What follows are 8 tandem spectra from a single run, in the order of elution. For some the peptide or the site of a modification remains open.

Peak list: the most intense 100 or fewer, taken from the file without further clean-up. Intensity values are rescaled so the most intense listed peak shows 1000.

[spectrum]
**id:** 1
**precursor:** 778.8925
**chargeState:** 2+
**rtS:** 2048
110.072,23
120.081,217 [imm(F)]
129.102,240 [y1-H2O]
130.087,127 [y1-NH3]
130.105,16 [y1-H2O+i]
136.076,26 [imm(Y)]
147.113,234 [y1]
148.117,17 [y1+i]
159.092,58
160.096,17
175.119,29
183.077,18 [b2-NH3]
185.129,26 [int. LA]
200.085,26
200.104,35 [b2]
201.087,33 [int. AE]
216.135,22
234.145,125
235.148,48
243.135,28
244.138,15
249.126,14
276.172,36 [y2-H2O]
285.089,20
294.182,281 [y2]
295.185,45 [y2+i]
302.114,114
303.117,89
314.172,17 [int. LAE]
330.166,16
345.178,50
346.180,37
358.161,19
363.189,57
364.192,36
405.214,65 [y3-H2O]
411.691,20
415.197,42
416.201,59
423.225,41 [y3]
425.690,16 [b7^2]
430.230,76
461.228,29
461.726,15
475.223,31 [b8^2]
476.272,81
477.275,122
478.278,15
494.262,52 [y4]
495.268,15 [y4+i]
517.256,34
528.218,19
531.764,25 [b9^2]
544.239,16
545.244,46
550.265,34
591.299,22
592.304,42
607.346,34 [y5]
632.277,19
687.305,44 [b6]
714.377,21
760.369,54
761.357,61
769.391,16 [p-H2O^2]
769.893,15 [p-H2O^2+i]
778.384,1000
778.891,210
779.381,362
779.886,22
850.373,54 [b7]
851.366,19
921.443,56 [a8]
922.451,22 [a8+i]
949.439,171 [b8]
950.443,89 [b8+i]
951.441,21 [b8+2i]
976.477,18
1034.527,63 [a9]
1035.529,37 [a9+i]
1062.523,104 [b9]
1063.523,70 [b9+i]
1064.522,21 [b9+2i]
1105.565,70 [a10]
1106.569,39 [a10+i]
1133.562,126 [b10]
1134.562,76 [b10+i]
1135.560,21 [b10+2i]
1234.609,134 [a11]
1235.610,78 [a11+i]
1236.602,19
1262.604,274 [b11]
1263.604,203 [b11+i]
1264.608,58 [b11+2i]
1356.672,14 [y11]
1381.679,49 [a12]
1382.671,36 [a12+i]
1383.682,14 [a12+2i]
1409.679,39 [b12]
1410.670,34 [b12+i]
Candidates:
- AQSERDYVLAEFK as its M+1 isotope - 99%
Mods: none
Share of listed intensity explained: 53%
Measured neutral mass: 1555.770 Da (M+1 peak)
Residues the ladder does not order: A1-Q2, S3-D6

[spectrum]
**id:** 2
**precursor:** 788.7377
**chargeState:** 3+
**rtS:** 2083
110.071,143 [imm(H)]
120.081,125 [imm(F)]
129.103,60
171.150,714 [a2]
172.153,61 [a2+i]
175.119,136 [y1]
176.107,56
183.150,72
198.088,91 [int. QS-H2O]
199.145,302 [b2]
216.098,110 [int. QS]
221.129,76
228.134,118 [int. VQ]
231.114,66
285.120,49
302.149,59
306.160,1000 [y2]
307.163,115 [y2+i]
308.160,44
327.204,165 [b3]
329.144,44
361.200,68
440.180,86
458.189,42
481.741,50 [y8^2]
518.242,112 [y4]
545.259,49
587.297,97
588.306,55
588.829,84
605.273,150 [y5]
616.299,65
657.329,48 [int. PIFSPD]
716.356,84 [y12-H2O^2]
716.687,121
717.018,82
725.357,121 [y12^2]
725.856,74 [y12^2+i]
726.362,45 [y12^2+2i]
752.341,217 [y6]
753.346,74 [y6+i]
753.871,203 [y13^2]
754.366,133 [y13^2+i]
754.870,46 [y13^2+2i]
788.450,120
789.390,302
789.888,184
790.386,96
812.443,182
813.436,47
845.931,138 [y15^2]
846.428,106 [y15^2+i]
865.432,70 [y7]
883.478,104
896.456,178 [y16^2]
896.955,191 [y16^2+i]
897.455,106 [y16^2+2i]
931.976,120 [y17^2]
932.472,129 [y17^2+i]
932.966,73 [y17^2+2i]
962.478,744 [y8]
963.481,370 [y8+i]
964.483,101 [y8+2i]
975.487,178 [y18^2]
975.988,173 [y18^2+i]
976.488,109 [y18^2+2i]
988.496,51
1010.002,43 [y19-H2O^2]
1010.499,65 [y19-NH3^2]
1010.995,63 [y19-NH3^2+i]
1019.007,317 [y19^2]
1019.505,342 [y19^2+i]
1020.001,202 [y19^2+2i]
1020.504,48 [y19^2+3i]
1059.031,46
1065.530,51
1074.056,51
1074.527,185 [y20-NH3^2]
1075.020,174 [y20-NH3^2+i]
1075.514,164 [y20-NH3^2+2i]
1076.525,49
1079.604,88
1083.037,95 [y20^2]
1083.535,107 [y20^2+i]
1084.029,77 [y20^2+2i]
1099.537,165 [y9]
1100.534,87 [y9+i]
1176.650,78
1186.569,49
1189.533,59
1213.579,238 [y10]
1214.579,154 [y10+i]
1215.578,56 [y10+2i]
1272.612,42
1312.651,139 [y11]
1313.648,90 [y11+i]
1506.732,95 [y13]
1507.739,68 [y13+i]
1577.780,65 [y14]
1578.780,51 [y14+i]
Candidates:
- VVQSSATLAGHVNHPIFSPDMR as its M+1 isotope - 99%
Mods: none
Share of listed intensity explained: 78%
Measured neutral mass: 2363.191 Da (M+1 peak)
Residues the ladder does not order: P19-D20

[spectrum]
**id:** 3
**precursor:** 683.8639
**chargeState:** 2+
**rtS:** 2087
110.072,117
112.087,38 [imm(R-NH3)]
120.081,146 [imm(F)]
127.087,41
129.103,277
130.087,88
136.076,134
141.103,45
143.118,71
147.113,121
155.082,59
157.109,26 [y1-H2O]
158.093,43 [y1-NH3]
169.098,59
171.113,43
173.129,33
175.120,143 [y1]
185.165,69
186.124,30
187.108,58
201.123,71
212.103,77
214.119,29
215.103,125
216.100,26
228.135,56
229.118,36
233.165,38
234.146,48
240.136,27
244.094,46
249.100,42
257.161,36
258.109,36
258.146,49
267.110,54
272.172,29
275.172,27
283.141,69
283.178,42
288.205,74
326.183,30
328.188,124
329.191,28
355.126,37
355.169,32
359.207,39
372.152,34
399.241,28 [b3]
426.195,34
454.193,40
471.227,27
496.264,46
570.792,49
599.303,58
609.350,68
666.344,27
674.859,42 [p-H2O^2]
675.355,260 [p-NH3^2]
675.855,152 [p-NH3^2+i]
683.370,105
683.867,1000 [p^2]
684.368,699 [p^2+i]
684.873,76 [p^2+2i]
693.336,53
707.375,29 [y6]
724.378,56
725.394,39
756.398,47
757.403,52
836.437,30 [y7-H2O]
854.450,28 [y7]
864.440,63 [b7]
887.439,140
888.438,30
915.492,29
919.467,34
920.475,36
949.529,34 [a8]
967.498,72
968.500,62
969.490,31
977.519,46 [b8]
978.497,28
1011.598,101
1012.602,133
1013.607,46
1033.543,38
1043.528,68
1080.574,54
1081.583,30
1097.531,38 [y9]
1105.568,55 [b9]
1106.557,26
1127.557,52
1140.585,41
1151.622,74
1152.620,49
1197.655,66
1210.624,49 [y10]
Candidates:
- RLENFGFIQSR - 98%
Mods: none
Precursor mass error: -1.5 ppm
Share of listed intensity explained: 40%
Measured neutral mass: 1365.713 Da
Residues the ladder does not order: G6-F7

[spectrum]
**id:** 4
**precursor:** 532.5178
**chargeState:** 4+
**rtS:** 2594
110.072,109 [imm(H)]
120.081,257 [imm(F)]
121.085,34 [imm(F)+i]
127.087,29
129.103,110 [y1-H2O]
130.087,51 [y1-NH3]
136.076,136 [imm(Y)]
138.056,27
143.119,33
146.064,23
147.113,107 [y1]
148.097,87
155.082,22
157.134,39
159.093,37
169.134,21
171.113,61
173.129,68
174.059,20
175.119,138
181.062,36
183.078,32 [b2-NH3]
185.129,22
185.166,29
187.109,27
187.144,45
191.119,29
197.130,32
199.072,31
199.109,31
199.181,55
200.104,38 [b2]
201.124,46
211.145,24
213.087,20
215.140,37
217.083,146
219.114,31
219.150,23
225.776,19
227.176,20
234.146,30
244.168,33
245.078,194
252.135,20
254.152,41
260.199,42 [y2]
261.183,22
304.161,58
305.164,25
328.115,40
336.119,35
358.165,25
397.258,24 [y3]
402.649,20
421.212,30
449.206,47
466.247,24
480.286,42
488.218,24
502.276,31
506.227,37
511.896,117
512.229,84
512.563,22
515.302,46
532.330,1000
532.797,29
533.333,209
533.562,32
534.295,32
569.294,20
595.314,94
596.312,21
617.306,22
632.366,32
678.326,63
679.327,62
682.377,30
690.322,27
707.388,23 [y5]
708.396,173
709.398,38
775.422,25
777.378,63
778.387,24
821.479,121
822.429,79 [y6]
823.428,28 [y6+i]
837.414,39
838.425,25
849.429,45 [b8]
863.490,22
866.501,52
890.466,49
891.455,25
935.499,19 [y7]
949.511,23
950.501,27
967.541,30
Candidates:
- AQISHAQP(+15.99)DDLIDFYHLK - 25%
- AQISH(+15.99)AQPDDLIDFYHLK - 10%
Too few site-determining ions to place the modification firmly.
Measured neutral mass: 2126.042 Da

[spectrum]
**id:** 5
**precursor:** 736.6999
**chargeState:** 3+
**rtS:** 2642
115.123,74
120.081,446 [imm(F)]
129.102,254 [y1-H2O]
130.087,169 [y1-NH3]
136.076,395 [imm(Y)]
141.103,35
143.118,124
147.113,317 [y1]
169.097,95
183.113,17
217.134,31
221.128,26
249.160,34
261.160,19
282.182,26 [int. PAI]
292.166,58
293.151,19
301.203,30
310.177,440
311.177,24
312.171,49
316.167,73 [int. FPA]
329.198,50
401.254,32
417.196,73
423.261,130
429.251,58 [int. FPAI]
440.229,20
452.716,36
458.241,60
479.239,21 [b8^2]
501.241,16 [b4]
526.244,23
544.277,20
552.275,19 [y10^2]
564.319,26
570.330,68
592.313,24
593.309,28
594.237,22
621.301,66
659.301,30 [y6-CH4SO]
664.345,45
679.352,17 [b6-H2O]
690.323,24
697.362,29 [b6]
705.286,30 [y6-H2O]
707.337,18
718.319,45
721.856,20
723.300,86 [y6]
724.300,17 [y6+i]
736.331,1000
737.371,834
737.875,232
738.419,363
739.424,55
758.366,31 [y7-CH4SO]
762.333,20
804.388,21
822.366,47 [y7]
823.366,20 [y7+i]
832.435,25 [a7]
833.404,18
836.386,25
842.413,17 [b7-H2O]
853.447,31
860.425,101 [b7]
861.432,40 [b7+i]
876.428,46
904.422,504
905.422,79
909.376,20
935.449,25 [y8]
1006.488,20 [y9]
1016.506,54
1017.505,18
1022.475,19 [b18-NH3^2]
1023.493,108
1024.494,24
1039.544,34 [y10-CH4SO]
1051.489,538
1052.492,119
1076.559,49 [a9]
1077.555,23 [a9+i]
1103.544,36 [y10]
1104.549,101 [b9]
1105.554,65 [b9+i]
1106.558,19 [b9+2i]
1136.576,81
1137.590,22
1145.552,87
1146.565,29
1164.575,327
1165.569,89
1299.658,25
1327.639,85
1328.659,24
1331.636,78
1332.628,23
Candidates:
- ESQRPVYPFPAIVGQDEM(+15.99)K as its M+1 isotope - 99%
Mods: oxidation on M18
Share of listed intensity explained: 28%
Measured neutral mass: 2207.078 Da (M+1 peak)
Residues the ladder does not order: E1-R4, P5-V6, G14-M18

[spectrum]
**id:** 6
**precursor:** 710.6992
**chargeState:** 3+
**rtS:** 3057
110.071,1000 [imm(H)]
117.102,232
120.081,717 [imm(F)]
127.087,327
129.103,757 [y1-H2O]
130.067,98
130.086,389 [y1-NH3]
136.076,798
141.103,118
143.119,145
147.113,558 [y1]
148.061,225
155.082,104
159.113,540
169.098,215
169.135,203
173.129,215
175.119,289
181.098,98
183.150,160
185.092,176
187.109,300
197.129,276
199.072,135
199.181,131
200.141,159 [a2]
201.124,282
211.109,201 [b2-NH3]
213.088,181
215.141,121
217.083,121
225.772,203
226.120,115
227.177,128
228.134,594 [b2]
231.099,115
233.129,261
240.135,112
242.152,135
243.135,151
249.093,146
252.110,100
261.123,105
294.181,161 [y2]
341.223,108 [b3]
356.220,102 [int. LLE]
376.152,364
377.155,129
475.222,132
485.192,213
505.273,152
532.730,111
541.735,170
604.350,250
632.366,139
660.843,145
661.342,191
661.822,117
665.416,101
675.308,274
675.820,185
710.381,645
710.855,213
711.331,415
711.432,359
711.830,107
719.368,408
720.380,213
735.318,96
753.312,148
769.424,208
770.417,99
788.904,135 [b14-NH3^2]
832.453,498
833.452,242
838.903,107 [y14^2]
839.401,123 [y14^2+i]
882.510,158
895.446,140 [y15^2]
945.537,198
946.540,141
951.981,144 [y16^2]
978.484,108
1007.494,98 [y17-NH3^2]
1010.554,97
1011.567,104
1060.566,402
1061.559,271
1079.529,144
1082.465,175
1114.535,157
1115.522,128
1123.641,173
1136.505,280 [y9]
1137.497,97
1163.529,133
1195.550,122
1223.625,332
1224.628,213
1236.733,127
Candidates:
- VQLLEIAQVPDEHVNEFK + a sodium ion in place of a proton (+21.982 Da) (site open) - 40%
Measured neutral mass: 2129.076 Da

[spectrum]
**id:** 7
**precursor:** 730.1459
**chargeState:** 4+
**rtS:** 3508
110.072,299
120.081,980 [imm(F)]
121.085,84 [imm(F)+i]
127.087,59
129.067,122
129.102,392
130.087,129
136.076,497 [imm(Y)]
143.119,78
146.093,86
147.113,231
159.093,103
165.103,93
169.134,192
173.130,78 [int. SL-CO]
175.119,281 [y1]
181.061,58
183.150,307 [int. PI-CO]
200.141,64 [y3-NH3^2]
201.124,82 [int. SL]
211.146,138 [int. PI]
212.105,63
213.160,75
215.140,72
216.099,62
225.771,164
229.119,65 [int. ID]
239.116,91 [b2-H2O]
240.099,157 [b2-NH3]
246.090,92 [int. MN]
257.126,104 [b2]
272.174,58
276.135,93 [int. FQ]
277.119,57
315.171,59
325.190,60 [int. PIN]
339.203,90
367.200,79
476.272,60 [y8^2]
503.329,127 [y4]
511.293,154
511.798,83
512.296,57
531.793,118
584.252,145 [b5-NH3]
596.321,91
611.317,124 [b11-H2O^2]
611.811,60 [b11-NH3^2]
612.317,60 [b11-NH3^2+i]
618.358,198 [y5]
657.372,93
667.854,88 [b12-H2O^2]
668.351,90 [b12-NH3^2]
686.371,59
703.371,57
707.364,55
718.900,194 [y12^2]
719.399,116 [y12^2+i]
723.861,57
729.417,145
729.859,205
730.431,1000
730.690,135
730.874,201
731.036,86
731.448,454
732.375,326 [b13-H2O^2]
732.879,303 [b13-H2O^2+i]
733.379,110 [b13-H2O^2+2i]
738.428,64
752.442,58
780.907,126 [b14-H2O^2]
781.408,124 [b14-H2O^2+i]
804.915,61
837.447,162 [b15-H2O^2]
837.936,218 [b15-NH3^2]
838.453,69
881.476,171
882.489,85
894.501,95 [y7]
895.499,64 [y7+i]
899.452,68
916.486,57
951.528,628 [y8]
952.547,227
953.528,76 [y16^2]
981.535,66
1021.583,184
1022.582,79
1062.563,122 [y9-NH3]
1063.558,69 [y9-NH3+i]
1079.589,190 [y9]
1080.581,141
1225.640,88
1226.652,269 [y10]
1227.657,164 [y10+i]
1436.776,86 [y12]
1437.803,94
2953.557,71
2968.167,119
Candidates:
- QQMNVGTRPINLEPIFQGYIDSLKR - 90%
Mods: none
Precursor mass error: +9.1 ppm
Share of listed intensity explained: 51%
Protein's organism: Homo sapiens
Measured neutral mass: 2916.554 Da
Residues the ladder does not order: M3-P9, I10-E13, P14-I15, Y19-I20, S22-K24

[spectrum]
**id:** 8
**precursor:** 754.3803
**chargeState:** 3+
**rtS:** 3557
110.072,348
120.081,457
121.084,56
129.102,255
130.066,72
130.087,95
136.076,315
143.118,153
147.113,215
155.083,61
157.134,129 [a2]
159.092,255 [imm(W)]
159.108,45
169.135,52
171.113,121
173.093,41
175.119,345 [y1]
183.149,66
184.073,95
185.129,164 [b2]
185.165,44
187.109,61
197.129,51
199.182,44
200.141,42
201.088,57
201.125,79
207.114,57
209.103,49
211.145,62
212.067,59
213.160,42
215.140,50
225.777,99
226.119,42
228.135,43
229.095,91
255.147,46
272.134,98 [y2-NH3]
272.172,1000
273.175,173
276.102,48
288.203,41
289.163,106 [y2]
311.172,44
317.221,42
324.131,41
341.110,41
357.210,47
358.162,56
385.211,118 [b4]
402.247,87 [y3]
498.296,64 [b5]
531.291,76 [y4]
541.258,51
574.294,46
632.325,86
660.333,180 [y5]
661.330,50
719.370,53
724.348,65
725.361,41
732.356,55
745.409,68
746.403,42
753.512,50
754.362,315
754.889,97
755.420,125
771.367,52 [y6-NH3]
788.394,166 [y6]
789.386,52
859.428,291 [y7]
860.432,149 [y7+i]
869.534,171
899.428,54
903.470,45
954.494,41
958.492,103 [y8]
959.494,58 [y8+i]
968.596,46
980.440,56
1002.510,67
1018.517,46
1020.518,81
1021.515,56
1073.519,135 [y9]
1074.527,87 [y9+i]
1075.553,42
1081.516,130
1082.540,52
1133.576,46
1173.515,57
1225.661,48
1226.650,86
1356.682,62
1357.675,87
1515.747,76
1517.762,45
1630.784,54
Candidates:
- LAAEILM(+15.99)QNWDVAQEELNR as its M+2 isotope - 75%
- LAAEILMQNW(+15.99)DVAQEELNR as its M+2 isotope - 20%
Too few site-determining ions to place the modification firmly.
Measured neutral mass: 2260.119 Da (M+2 peak)

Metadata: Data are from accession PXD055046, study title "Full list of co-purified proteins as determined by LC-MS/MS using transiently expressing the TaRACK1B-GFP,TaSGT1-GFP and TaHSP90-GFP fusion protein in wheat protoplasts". Sample source (organism): Triticum aestivum. Protoplasts harvested 16 h after transfection, lysed, immunoprecipitated on beads, glycine elution; SDS lysis, overnight trypsin digestion, C18 desalting; nanoLC (Easy nLC) Q Exactive LC-MS/MS, data-dependent acquisition. Recorded for this sample: material: protoplasts; genotype: transient expression of TaSGT1-GFP; treatment: bait TaSGT1-GFP; time: 16 h after transfection; extract: immunoprecipitation eluate. Proteolysis was carried out with trypsin. The spectra were recorded with HCD fragmentation.